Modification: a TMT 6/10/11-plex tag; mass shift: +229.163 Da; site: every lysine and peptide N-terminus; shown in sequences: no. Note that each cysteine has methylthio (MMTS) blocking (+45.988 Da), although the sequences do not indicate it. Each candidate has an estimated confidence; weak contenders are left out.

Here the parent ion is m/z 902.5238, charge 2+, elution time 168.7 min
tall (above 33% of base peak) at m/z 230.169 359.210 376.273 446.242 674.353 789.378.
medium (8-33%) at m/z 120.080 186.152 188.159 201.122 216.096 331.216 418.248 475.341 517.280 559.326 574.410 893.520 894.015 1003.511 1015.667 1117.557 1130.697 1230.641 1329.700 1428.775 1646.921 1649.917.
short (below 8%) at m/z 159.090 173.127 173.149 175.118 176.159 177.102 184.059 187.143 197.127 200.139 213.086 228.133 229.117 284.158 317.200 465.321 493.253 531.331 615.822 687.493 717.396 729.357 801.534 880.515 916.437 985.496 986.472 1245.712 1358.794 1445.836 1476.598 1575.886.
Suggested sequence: ESLDDLTNLVVK
Assignment confidence: 0.99
Chemical formula: C74[13C]8H140N16[15N]2O26
Calculated monoisotopic mass: 1803.0395 Da
Error: -3.6 ppm
Matched intensity: 81%
Backbone bonds with an ion: 10 of 11
Order taken from the database: L6-T7
Annotation:
173.127 SL-CO internal
200.139 NL-CO internal
201.122 SL internal
216.096 TN internal
228.133 NL internal
229.117 LD internal
230.169 intact tag
331.216 a1
359.210 b1
376.273 y1
418.248 a2
446.242 b2
475.341 y2
531.331 a3
559.326 b3
574.410 y3
674.353 b4
687.493 y4
789.378 b5
801.534 y5
893.520 parent-H2O^2
894.015 parent-NH3^2
985.496 b7-H2O
1003.511 b7
1015.667 y7
1117.557 b8
1130.697 y8
1230.641 b9
1245.712 y9
1329.700 b10
1358.794 y10
1428.775 b11
1445.836 y11

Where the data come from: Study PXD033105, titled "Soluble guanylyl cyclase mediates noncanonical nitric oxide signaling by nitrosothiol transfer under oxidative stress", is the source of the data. Species in the dataset: Mus musculus and Rattus norvegicus. Digest: trypsin. The mass spectrometer used for acquisition was Q Exactive HF.